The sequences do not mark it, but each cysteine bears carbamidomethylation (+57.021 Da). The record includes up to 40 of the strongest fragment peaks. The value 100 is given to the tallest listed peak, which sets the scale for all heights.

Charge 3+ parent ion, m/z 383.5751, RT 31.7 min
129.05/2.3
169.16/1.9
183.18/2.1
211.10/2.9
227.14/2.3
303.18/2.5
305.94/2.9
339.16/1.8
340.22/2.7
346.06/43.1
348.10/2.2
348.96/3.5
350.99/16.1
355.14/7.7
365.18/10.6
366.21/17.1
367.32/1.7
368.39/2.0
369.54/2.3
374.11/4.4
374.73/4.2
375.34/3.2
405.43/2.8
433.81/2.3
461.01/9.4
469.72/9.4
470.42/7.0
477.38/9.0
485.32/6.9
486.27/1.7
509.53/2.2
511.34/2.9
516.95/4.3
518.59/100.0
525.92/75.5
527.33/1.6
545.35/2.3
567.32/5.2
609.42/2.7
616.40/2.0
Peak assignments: -
Sequence: no confident match
Neutral mass: 1147.703 Da

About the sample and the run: Acquisition: CID on Orbitrap Fusion ETD. MS2 resolution: low (0.5 m/z tolerance). The peptides are synthetic standards.